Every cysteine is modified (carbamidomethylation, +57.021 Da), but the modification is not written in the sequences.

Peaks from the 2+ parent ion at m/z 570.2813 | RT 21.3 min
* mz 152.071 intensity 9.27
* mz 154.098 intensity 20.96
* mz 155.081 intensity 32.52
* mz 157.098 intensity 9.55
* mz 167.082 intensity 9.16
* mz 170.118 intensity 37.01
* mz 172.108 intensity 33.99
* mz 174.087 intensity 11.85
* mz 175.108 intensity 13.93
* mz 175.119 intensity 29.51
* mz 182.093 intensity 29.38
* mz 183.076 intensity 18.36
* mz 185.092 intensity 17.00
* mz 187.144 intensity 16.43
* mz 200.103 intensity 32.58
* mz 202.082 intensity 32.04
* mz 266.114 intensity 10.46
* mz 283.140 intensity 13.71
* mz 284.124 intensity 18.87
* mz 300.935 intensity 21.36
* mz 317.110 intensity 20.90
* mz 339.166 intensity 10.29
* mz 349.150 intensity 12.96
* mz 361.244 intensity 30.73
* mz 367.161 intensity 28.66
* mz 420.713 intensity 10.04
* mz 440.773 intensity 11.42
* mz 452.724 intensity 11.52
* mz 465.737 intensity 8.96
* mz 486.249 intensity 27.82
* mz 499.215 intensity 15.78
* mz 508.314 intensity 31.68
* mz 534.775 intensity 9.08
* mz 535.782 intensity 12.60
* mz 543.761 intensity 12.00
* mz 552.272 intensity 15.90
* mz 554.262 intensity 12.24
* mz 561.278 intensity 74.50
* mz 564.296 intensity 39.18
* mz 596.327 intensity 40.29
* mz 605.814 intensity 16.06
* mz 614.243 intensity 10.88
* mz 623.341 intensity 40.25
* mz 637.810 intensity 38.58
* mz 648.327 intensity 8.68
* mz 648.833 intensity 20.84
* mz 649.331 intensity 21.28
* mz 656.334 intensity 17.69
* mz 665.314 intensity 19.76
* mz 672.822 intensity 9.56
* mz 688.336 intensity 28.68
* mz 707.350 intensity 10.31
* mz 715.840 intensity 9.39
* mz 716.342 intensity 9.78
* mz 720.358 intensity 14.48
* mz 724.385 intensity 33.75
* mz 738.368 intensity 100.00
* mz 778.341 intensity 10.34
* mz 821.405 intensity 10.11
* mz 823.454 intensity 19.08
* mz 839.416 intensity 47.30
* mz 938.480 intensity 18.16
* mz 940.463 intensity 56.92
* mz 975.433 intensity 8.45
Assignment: NSDVQGNHIR (confidence 0.99)
PTMs: none
Monoisotopic mass: 1138.5479 Da
Error: +0.1 ppm
Intensity explained: 20%
Observed mass: 1138.548 Da
Termini: one end was not made by the enzyme
Order taken from the database: N1-S2, G6-I9
Assignments: a2+ 174.09 | y1+ 175.12 | b2+ 202.08 | b3+ 317.11 | parent-H2O++ 561.28 | y5+ 596.33 | y6+ 724.39 | y7+ 823.45 | y8+ 938.48

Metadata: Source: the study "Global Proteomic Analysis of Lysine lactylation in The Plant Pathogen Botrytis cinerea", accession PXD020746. Sample details: organism: Botrytis cinerea; strain: B05.10; material: mycelium; genotype: wild type; medium: YEPD; extract: anti-lactyllysine enriched tryptic peptides. Proteins were digested with trypsin. Spectra from Q Exactive HF, fragmentation method HCD.